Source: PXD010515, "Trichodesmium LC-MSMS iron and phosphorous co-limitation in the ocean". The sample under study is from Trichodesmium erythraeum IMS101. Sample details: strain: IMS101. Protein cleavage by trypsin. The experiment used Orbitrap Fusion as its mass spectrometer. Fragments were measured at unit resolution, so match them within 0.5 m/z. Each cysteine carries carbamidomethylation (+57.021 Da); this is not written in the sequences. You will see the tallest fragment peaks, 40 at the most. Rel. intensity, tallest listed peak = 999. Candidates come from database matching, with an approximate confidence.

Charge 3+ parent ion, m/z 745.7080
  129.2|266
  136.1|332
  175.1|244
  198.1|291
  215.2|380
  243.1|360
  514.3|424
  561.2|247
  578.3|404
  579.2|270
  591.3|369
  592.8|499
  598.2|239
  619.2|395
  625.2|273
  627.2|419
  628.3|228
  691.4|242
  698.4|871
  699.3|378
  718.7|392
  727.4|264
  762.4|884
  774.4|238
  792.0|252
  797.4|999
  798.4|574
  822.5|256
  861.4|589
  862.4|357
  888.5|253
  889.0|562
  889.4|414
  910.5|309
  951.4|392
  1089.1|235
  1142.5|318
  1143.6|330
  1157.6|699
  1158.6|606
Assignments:
762.4  y6+
861.4  y7+
578.3  y4+
215.2  a2+
243.1  b2+
862.4  y7+ 13C
561.2  y4-NH3+
175.1  y1+
691.4  y5+
774.4  y14-H2O++
Suggested sequence: EIIENACSTAATIVAIQQM[Oxidation]R
Certainty: probable
Could also be: none close
PTMs: oxidation on M19; Matched intensity: 25%; Cleavages seen: 6 of 19; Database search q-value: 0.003; Protein: Phycobiliprotein ApcE (Tery_2209, Q112Y6); Location: 192-211; Stretches of unproven order: E1-I2, I3-I13, Q17-M19